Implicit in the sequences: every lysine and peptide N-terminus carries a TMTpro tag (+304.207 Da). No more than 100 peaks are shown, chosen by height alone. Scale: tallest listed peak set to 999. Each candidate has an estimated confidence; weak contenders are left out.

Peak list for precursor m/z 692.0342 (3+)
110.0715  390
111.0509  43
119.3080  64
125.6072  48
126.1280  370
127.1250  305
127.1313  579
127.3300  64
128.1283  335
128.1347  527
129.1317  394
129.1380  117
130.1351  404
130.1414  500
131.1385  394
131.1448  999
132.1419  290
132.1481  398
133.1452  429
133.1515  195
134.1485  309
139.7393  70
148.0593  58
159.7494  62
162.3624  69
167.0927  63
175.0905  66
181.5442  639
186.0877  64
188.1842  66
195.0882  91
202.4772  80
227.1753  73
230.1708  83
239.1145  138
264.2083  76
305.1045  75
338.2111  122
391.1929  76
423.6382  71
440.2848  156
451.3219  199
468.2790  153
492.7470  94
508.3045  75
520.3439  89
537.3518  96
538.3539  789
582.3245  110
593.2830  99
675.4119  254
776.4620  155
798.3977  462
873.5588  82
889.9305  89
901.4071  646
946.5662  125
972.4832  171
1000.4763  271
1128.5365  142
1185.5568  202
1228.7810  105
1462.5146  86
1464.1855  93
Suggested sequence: YNTDCVQGLTHSK [0.99]
Calculated monoisotopic mass: 2073.0810 Da
Explained intensity: 80%
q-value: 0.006
Protein match: Sodium/potassium-transporting ATPase subunit alpha-3 (Atp1a3, Q6PIC6)
Neutral mass: 2073.081 Da
Order not fixed by the main ion series: T3-D4
Peak labels: H immonium 110.0715, reporter 126.1280, reporter 127.1250, reporter 127.1313, reporter 128.1283, reporter 128.1347, reporter 129.1317, reporter 129.1380, reporter 130.1351, reporter 130.1414, reporter 131.1385, reporter 131.1448, reporter 132.1419, reporter 132.1481, reporter 133.1452, reporter 133.1515, reporter 134.1485, int QG 186.0877, int TH 239.1145, y3++ 338.2111, a1 440.2848, y1 451.3219, b1 468.2790, y2-H2O 520.3439, y2 538.3539, b2 582.3245, y3 675.4119, y4 776.4620, b4 798.3977, b5 901.4071, y6 946.5662, a6 972.4832, b6 1000.4763, b7 1128.5365, b8 1185.5568

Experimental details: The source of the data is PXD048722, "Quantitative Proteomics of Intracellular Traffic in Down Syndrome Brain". Biological source: Mus musculus. enzyme=trypsin. Data acquired on Orbitrap Fusion.